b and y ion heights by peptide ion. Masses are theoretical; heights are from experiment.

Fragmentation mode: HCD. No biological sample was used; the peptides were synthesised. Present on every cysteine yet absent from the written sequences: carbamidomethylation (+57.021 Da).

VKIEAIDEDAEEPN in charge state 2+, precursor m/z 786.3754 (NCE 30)
133.061 11 y1
228.171 3 b2
230.114 100 y2
341.255 1 b3
359.156 3 y3
541.334 4 b5
654.419 7 b6
769.445 5 b7
898.488 2 b8
1013.515 5 b9
1084.552 4 b10
1213.595 7 b11
1342.637 21 b12

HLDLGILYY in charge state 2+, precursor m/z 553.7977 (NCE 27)
182.081 28 y1
251.150 2 b2
325.187 2 b6^2
345.145 39 y2
366.177 1 b3
381.729 8 b7^2
458.229 3 y3
463.261 1 b8^2
479.261 2 b4
536.283 7 b5
649.367 49 b6
762.451 100 b7
925.514 30 b8

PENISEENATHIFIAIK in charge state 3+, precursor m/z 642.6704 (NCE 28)
147.113 38 y1
227.103 62 b2
260.197 19 y2
331.234 20 y3
341.146 61 b3
421.268 15 y7^2
444.318 7 y4
454.230 23 b4
471.792 8 y8^2
507.311 6 y9^2
541.262 5 b5
564.332 14 y10^2
591.386 23 y5
611.770 19 b11^2
628.854 13 y11^2
668.312 15 b12^2
670.304 5 b6
693.375 13 y12^2
704.471 21 y6
736.891 100 y13^2
741.847 20 b13^2
793.433 29 y14^2
798.389 17 b14^2
799.347 9 b7
833.907 21 b15^2
841.529 19 y7
850.454 78 y15^2
913.390 6 b8
914.976 36 y16^2
942.577 17 y8
984.427 4 b9
1013.614 8 y9
1085.475 2 b10
1127.657 8 y10
1256.700 8 y11
1385.742 4 y12
1472.774 7 y13

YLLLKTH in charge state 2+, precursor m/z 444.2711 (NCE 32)
156.077 56 y1
257.124 76 y2
277.155 55 b2
306.197 17 y5^2
362.739 12 y6^2
385.219 47 y3
390.239 7 b3
498.303 60 y4
611.388 100 y5
724.472 17 y6

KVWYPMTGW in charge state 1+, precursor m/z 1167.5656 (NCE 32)
205.097 10 y1
228.171 2 b2
262.119 6 y2
363.166 18 y3
414.250 8 b3
494.207 5 y4
577.313 37 b4
591.260 100 y5
754.323 30 y6
805.407 6 b6
906.454 5 b7
940.402 4 y7
963.476 3 b8

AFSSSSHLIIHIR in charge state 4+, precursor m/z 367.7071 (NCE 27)
175.119 22 y1
213.135 13 y3^2
219.113 15 b2
269.677 7 y4^2
288.203 26 y2
301.196 8 y7^3
326.219 2 y5^2
330.207 4 y8^3
359.217 10 y9^3
382.761 6 y6^2
388.228 17 y10^3
417.239 9 y11^3
425.262 57 y3
451.290 51 y7^2
494.806 25 y8^2
538.346 100 y4
581.838 60 y10^2
625.354 35 y11^2
651.430 93 y5
764.514 68 y6
901.573 8 y7
988.605 3 y8

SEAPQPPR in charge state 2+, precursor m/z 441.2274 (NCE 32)
175.119 16 y1
217.082 77 b2
272.172 5 y2
288.119 8 b3
297.672 35 y5^2
333.190 4 y6^2
369.224 88 y3
497.283 17 y4
594.336 100 y5
665.373 54 y6
794.416 1 y7

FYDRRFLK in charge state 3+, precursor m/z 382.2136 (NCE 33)
147.113 61 y1
204.136 6 y3^2
260.197 20 y2
311.139 6 b2
360.237 72 y5^2
369.688 53 b5^2
407.265 4 y3
417.751 17 y6^2
443.222 10 b6^2
499.283 100 y7^2

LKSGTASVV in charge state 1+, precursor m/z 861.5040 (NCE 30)
242.186 14 b2
304.187 3 y3
329.218 7 b3
375.224 2 y4
386.240 3 b4
487.287 15 b5
533.293 3 y6
558.325 45 b6
620.325 21 y7
645.357 43 b7
744.425 100 b8
748.420 14 y8

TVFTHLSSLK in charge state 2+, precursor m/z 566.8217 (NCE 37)
147.113 52 y1
201.123 100 b2
260.197 12 y2
342.706 37 y6^2
347.229 13 y3
348.192 7 b3
393.229 25 y7^2
434.261 59 y4
449.239 3 b4
466.764 30 y8^2
516.298 5 y9^2
547.345 61 y5
586.298 23 b5
684.404 64 y6
699.382 7 b6
785.452 54 y7
786.414 26 b7
873.446 2 b8
932.520 94 y8
1031.588 2 y9

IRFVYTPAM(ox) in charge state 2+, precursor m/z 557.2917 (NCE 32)
166.053 100 y1
237.090 29 y2
270.192 6 b2
334.143 87 y3
390.724 2 b6^2
417.261 3 b3
435.191 11 y4
439.250 2 b7^2
516.329 15 b4
679.393 29 b5
780.440 76 b6
877.493 3 b7
948.530 40 b8

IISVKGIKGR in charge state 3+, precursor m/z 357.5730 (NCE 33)
175.119 54 y1
227.175 6 b2
232.140 11 y2
329.722 34 y6^2
360.235 16 y3
379.256 7 y7^2
422.772 33 y8^2
473.319 7 y4
479.314 10 y9^2
530.341 100 y5
658.436 53 y6
757.504 5 y7
844.536 8 y8

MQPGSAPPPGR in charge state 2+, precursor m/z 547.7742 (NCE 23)
260.106 39 b2
418.225 100 y9^2
426.246 1 y4
482.254 1 y10^2
501.213 1 b5
523.299 16 y5
572.250 6 b6
594.336 2 y6
681.368 1 y7
738.389 2 y8
835.442 64 y9